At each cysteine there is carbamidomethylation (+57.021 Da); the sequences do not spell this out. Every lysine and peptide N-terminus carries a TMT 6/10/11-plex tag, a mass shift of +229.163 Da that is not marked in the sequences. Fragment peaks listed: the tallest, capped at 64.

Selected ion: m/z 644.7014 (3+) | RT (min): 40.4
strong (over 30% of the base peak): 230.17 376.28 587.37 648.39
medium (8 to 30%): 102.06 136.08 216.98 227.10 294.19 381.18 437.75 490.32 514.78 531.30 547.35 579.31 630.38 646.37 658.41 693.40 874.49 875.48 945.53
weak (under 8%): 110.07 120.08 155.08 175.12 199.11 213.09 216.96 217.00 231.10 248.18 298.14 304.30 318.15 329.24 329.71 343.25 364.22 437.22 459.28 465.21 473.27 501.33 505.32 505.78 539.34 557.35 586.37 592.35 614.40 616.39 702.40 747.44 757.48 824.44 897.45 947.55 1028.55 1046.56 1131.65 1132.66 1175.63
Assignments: {"376.28": "y1+", "490.32": "y2+", "587.37": "y3+", "294.19": "y3++", "658.41": "y4+", "329.71": "y4++", "757.48": "y5+", "329.24": "b1+", "547.35": "b3+", "648.39": "b4+", "874.49": "b6+", "945.53": "b7+", "1175.63": "b9+", "630.38": "b4-H2O+", "1028.55": "b8-H2O+", "199.11": "internal-TP", "213.09": "internal-TE-H2O", "227.10": "internal-PE", "231.10": "internal-TE", "298.14": "internal-PEA", "102.06": "immonium E", "120.08": "immonium F", "230.17": "tag ion"}
Best candidate: VFATPEATEVAPNK
P(correct): 0.99
PTMs: only the fixed ones
Elemental formula: C82[13C]8H144N18[15N]2O26
Theoretical neutral mass: 1931.0770 Da
Mass error: +2.8 ppm
Backbone bonds with an ion: 10 of 13
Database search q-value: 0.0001
Protein: Basal cell adhesion molecule (Bcam, Q9ESS6)
Protein positions: 137-150
Species: Rattus norvegicus
Precursor neutral mass: 1931.082 Da
Order taken from the database: F2-A3, P5-E6, T8-E9

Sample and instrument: Species of origin: Rattus norvegicus. Sample details: material: adenohypophysis; multiplexed conditions: negative control and GnRH (gonadorelin) treated. The protease used was trypsin. Instrument: Q Exactive HF, HCD.